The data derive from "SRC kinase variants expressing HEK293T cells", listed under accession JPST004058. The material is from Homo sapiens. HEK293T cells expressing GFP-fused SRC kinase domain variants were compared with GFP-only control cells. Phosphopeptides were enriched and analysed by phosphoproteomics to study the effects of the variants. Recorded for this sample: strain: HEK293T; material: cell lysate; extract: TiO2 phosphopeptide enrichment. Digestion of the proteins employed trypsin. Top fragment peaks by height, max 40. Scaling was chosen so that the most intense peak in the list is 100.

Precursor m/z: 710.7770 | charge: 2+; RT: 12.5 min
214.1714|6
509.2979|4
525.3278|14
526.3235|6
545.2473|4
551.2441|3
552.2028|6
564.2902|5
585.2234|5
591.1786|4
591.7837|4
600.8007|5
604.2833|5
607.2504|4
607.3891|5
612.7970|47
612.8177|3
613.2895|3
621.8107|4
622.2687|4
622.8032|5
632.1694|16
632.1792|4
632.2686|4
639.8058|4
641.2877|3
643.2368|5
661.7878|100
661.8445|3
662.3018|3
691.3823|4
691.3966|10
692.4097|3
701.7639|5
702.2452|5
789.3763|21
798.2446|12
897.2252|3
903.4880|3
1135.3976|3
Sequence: HDS[Phospho]PDPS[Phospho]PPRR (0.90)
Calculated mass: 1419.5334 Da
Precursor error: +4.3 ppm
Bonds covered: 2 of 10
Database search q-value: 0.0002
Assigned peaks:
m/z 525.3278: y4+
m/z 632.1694: b5+
m/z 661.7878: prec-H3PO4++
m/z 691.3966: y6-H3PO4+
m/z 701.7639: prec-H2O++
m/z 789.3763: y6+
m/z 798.2446: b7-H3PO4+
m/z 903.4880: y8-H3PO4+